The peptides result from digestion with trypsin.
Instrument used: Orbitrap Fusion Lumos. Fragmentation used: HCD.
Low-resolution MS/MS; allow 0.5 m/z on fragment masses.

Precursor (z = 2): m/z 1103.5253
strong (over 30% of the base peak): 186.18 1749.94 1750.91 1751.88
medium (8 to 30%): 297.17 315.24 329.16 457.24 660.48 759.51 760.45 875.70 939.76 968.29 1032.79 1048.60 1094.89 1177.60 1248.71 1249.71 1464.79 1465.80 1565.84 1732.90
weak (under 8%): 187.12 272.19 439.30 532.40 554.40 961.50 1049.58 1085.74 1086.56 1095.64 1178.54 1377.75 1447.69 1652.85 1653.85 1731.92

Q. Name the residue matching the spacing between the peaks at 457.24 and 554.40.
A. The spacing of 97.16 matches proline (P), whose residue mass is 97.05.

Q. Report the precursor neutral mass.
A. It is 2205.036 Da, since (m/z − 1.00728) × 2 gives that value.

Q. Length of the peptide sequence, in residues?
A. 23 residues.

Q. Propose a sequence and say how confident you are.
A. AAEGKPSTSEAESSDVGAAANTR [0.99]

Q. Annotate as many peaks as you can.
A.
- 1749.94: y18
- 1750.91: y18 iso1
- 759.51: y8
- 1094.89: precursor-H2O^2+
- 1464.79: y15
- 968.29: y20^2+
- 1248.71: y13
- 457.24: b5
- 1048.60: y11
- 329.16: b4
- 660.48: y7
- 875.70: y18^2+
- 1465.80: y15 iso1
- 1249.71: y13 iso1
- 939.76: y19^2+
- 1032.79: y21^2+
- 1177.60: y12
- 760.45: y8 iso1
- 1565.84: y16
- 1731.92: y18-H2O
- 272.19: b3
- 1178.54: y12 iso1
- 1377.75: y14
- 1049.58: y11 iso1
- 1653.85: y17 iso1
- 532.40: y5
- 1652.85: y17
- 439.30: b5-H2O
- 961.50: y10
- 554.40: b6

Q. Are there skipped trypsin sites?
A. No missed sites.

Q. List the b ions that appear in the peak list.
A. b3, b4, b5 and b6.

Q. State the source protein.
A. C2 domain-containing protein (Tb07.28B13.500, Q57WH0), residues 1117 to 1139.

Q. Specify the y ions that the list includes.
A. y5, y7, y8, y10, y11, y12, y13, y14, y15, y16, y17, y18, y19, y20 and y21.